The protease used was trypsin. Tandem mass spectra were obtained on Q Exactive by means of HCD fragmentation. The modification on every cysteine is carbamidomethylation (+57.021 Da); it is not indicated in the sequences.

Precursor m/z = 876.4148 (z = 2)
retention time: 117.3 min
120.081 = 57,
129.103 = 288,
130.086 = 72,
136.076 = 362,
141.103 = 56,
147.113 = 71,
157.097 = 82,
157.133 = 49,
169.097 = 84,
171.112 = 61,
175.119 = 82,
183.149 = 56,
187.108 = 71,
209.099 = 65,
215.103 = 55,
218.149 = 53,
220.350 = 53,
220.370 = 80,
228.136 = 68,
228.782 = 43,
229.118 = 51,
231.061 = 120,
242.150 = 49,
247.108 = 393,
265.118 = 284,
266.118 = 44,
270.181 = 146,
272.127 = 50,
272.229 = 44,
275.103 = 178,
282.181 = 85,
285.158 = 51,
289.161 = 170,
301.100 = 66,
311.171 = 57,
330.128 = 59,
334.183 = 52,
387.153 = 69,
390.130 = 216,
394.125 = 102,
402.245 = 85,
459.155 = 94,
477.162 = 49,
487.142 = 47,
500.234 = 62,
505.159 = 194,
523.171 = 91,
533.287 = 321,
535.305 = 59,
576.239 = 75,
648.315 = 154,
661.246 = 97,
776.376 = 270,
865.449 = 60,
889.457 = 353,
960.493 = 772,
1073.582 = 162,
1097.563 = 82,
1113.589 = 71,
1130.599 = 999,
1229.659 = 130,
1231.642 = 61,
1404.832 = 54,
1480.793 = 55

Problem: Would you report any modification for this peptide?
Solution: No modifications to list.

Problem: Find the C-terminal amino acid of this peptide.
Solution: Arginine, i.e. R.

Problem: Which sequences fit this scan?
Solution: EYDDVGLAIQDMLGGR [firm, 99%]

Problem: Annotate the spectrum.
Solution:
1130.599 → y11
960.493 → y9
136.076 → Y immonium
889.457 → y8
533.287 → y5
129.103 → int(VG-CO)
265.118 → a2
776.376 → y7
390.130 → b3-H2O
505.159 → b4-H2O
275.103 → b2-H2O
289.161 → y3
1073.582 → y10
648.315 → y6
270.181 → int(VGL)
1229.659 → y12
231.061 → int(DD)
394.125 → int(YDD)
661.246 → b6-H2O
523.171 → b4
402.245 → y4
175.119 → y1
157.097 → int(VG)
1113.589 → y11-NH3
187.108 → int(DV-CO)
387.153 → int(DDVG)
228.136 → int(LGG)
171.112 → int(GL)
330.128 → int(DDV)
215.103 → int(DV)
272.127 → int(DVG)
242.150 → int(IQ)

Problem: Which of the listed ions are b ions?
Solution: b4.

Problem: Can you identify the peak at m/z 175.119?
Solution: That peak, m/z 175.119, is y1: the last residue (R), charge 1+.

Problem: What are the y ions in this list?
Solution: y1, y3, y4, y5, y6, y7, y8, y9, y10, y11 and y12.